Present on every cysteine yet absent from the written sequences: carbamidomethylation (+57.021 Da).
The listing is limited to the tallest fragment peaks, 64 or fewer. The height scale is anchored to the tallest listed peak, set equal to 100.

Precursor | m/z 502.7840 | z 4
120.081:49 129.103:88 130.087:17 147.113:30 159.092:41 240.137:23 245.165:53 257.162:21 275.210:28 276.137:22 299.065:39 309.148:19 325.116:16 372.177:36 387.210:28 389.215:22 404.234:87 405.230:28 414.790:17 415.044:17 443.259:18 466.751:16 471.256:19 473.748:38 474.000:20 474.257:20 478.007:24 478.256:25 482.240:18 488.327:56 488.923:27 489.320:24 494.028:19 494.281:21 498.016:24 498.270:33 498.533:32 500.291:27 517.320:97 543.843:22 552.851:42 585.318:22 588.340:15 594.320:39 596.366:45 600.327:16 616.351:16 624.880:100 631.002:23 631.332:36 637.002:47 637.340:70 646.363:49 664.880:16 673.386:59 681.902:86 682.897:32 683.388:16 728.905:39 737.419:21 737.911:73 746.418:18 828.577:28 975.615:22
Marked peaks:
147.11 → y1
275.21 → y2
828.58 → y7
414.79 → y7++
488.33 → y8++
552.85 → y9++
596.37 → y10++
624.88 → y11++
681.90 → y12++
746.42 → y13++
257.16 → b2
404.23 → b3
517.32 → b4
646.36 → b5
129.10 → y1-H2O
130.09 → y1-NH3
543.84 → y9-H2O++
616.35 → y11-NH3++
673.39 → y12-NH3++
737.42 → y13-H2O++
737.91 → y13-NH3++
240.14 → b2-NH3
120.08 → b2-H2O++
387.21 → b3-NH3
500.29 → b4-NH3
498.53 → prec-NH3++++
276.14 → internal-QF
Likeliest peptide: KQFIENGSEFAQKLLKK, 0.99
PTMs: none
Monoisotopic mass: 2007.1153 Da
Error: -4.2 ppm
Explained intensity: 54%
Backbone bonds with an ion: 11 of 16
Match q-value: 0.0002
Protein: Extracellular glycoprotein lacritin (LACRT, Q9GZZ8)
Position in protein: 114-130
Species: Homo sapiens
Neutral mass: 2007.107 Da
Order taken from the database: K1-Q2, A11-L15

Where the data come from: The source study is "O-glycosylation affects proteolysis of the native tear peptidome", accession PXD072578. Sample species: Homo sapiens. Sample conditions: material: tear fluid; extract: endogenous peptides (10 kDa filtrate). The peptides were not produced by a protease digestion step. Instrument: Orbitrap Eclipse, HCD.